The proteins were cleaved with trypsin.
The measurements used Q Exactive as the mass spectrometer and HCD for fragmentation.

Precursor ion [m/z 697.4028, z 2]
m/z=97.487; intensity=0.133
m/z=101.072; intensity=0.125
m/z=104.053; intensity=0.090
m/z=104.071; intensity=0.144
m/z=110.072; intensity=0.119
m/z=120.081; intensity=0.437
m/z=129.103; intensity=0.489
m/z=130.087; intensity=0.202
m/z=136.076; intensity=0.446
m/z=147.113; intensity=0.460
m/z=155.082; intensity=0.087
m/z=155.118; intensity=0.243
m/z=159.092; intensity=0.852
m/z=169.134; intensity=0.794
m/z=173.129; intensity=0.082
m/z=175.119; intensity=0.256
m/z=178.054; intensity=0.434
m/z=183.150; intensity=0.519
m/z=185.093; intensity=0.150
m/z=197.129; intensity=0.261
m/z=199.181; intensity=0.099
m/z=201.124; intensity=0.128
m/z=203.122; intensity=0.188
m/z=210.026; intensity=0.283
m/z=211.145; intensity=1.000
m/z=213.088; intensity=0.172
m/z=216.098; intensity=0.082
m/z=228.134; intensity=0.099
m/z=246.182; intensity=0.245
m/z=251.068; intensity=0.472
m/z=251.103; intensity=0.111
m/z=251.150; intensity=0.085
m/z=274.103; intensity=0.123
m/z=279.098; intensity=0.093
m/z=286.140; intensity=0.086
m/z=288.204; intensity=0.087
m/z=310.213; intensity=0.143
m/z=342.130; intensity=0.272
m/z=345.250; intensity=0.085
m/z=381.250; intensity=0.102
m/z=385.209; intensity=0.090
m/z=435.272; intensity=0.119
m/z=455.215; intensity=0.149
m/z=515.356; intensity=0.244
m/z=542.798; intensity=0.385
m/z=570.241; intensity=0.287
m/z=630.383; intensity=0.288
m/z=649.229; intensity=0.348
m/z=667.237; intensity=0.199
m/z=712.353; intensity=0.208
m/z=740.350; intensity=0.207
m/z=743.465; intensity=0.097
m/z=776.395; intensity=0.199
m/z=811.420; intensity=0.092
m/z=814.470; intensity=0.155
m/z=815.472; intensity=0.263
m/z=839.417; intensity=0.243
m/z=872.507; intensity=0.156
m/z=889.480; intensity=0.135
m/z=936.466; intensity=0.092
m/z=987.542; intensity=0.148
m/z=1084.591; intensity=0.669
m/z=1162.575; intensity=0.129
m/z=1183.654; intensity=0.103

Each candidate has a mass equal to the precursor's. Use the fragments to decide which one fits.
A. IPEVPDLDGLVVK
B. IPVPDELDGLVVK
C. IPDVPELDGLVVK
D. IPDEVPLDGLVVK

Selected: B, IPVPDELDGLVVK.

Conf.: firm, 99%
Peak assignments:
b2: 211.145
y10: 1084.591
a2: 183.150
y1-H2O: 129.103
y1: 147.113
y10 2+: 542.798
y6: 630.383
internal-PDELD: 570.241
internal-PDE: 342.130
y2: 246.182
y5: 515.356
y1-NH3: 130.087
y8: 872.507
internal-PDEL: 455.215
y9: 987.542
b3: 310.213
y11: 1183.654
y7: 743.465
b9: 936.466
internal-DGLV: 385.209
internal-LDG: 286.140
y3: 345.250